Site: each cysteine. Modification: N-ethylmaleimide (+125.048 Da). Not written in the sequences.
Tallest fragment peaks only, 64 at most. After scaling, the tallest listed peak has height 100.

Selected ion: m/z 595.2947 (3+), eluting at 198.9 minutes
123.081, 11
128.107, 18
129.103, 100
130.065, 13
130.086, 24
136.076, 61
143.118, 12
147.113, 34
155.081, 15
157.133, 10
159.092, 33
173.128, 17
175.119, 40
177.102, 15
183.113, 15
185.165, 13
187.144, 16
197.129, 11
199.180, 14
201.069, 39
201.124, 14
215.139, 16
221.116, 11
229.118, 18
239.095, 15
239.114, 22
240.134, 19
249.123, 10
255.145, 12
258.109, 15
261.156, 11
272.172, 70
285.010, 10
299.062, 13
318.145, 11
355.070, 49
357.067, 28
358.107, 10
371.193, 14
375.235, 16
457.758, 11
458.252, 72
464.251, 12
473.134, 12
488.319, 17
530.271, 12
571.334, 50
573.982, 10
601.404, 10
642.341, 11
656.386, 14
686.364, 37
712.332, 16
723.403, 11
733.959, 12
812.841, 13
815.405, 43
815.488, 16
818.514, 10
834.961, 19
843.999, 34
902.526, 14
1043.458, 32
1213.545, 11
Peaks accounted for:
458.252 → y3
272.172 → y2
571.334 → y4
815.405 → y6
175.119 → y1
686.364 → y5
159.092 → Imm-W
1043.458 → y7
240.134 → b2-H2O
371.193 → internal-LEQ
255.145 → y2-NH3
473.134 → internal-CED
1213.545 → b9
221.116 → y3-NH3++
723.403 → b6-H2O
Sequence: EKLEQLCEDLWPR
Certainty: confident, 99%
Formula: C79H122N20O25S | Calculated mass: 1782.8611 Da | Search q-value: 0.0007 | Measured neutral mass: 1782.862 Da | Order not fixed by the main ion series: E1-L6

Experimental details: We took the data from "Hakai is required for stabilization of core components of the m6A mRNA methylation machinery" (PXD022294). The material is from Drosophila melanogaster. Recorded for this sample: strain: S2R+; material: cells; genotype: control knockdown (lacZ dsRNA). The enzyme used for digestion was trypsin. The instrument was Q Exactive Plus, and the fragmentation method was HCD.